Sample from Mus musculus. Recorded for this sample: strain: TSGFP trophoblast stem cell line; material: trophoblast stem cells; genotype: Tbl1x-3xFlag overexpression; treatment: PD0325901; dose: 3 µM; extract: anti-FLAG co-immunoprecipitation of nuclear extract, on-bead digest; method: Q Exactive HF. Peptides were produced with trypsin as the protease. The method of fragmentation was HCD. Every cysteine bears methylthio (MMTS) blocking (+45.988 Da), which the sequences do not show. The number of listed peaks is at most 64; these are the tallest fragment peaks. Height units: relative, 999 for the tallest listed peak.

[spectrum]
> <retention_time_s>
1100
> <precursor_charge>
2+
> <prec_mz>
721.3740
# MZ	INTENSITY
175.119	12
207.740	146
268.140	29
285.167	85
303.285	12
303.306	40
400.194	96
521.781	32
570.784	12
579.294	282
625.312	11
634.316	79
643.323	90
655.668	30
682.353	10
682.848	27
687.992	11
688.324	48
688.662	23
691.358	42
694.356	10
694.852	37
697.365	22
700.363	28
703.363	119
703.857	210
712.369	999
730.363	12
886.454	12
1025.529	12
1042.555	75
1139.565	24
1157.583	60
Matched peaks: 175.119: y1 +R | 730.363: y6 | 1042.555: y9 +GVR | 521.781: y9++ | 1157.583: y10 +N[Deamidated] | 579.294: y10++ | 285.167: b2 +QR | 400.194: b3 +N[Deamidated] | 634.316: b11++ | 1025.529: y9-NH3 | 1139.565: y10-H2O | 570.784: y10-NH3++ | 268.140: b2-NH3 | 625.312: b11-H2O++ | 712.369: parent-H2O++
Assignment: QRN[Deamidated]GVRPSHFSR
Probability correct: 85%
Other possibilities: something else [15%]
Molecular formula: C60H96N24O18 | Calculated monoisotopic mass: 1440.7334 Da | Error: +0.0 ppm | Bond coverage: 4 of 11 | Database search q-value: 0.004 | From protein: Small ribosomal subunit protein eS19 (Rps19, Q9CZX8) | Residues: 83-94 | Measured neutral mass: 1440.733 Da | Order taken from the database: Q1-R2, G4-R6, P7-S11